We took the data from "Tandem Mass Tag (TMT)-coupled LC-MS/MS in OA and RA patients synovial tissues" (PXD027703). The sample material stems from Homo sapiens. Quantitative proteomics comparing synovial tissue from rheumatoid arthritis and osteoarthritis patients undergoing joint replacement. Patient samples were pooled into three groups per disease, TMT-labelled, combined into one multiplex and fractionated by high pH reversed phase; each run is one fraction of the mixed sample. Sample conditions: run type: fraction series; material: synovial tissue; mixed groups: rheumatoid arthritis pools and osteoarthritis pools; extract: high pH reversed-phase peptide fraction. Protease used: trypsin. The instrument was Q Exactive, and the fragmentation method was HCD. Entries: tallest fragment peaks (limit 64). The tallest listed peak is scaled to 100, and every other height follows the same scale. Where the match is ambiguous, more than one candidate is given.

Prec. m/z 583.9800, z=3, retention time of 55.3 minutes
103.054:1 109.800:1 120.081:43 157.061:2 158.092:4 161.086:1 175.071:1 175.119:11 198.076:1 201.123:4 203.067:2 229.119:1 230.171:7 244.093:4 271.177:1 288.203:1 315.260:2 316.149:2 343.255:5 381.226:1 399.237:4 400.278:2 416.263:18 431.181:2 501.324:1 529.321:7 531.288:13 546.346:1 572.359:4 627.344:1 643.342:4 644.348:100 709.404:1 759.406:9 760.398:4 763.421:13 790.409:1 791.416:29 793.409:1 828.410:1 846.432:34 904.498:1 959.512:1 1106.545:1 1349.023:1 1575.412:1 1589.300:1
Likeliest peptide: [TMT6plex]-IGEDFISDLDQLR
Estimated probability: 99%
Calculated mass: 1748.9148 Da
Precursor error: +1.9 ppm
Matched intensity: 92%
Bond coverage: 12 of 12
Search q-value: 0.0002
From protein: Glycogen phosphorylase, muscle form (PYGM, P11217)
Position in protein: 508-520
Taxon: Homo sapiens
Fragment matches:
y(1): 175.12
y(2): 288.20
y(3): 416.26
y(4): 531.29
y(6): 759.41
y(7): 846.43
y(8): 959.51
b(1): 343.26
b(2): 400.28
b(3): 529.32
b(4): 644.35
b(5): 791.42
b(6): 904.50
b(8): 1106.55
y(1)-NH3: 158.09
y(2)-NH3: 271.18
y(3)-NH3: 399.24
y(5)-NH3: 627.34
a(1): 315.26
a(3): 501.32
a(5): 763.42
int SD-CO: 175.07
int IS: 201.12
int SD: 203.07
int DL: 229.12
int DQ: 244.09
int ISD: 316.15
int SDLD: 431.18
Imm-F: 120.08
whole tag: 230.17